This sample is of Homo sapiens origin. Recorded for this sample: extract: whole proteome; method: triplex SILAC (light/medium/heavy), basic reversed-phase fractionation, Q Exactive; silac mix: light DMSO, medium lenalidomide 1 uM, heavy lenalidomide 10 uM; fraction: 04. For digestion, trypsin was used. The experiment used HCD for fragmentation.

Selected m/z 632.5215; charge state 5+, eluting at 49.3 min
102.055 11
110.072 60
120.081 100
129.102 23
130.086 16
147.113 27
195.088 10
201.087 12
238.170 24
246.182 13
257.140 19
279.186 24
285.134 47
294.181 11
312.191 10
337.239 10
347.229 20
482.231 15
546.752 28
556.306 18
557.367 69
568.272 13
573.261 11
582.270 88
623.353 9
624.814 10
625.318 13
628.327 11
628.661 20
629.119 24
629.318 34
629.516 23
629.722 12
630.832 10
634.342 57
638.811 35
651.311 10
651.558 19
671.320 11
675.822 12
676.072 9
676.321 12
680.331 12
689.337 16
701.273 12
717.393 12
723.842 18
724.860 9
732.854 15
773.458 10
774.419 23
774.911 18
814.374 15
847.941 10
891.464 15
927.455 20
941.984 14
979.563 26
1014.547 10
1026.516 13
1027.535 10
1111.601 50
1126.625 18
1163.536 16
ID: FDKRSEAEEAITSFNGHKPPGSSEPITVK, 0.99
Molecular formula: C138H216N38O47 | Calculated monoisotopic mass: 3157.5680 Da | Precursor error: +1.0 ppm | Cleavages seen: 14 of 28 | From protein: ELAV-like protein 1 (ELAVL1, Q15717) | Organism: Homo sapiens | Measured neutral mass: 3157.571 Da | Order not shown by the fragments: F1-E8, G16-K18, P20-E24, P25-I26
Annotation:
102.055 11 Imm-E
110.072 60 Imm-H
120.081 100 Imm-F
129.102 23 y1-H2O
130.086 16 y1-NH3
147.113 27 y1
195.088 10 internal GH
201.087 12 internal EA
238.170 24 n/a
246.182 13 y2
257.140 19 n/a
279.186 24 y5²⁺
285.134 47 n/a
294.181 11 internal PIT-H2O
312.191 10 internal PIT
337.239 10 n/a
347.229 20 y3
482.231 15 b8²⁺
546.752 28 b9²⁺
556.306 18 y11²⁺
557.367 69 y5
568.272 13 n/a
573.261 11 b10-H2O²⁺
582.270 88 b10²⁺
623.353 9 n/a
624.814 10 n/a
625.318 13 n/a
628.327 11 y18³⁺
628.661 20 y18³⁺+i
629.119 24 prec-NH3⁵⁺
629.318 34 prec-NH3⁵⁺+i
629.516 23 prec-NH3⁵⁺+2i
629.722 12 prec-NH3⁵⁺+3i
630.832 10 n/a
634.342 57 n/a
638.811 35 b11²⁺
651.311 10 n/a
651.558 19 n/a
671.320 11 n/a
675.822 12 n/a
676.072 9 n/a
676.321 12 n/a
680.331 12 b12-H2O²⁺
689.337 16 b12²⁺
701.273 12 n/a
717.393 12 y14²⁺
723.842 18 b13-H2O²⁺
724.860 9 n/a
732.854 15 b13²⁺
773.458 10 n/a
774.419 23 y15²⁺
774.911 18 n/a
814.374 15 n/a
847.941 10 y16²⁺
891.464 15 y17²⁺
927.455 20 n/a
941.984 14 y18²⁺
979.563 26 n/a
1014.547 10 y10
1026.516 13 n/a
1027.535 10 n/a
1111.601 50 y11
1126.625 18 n/a
1163.536 16 b10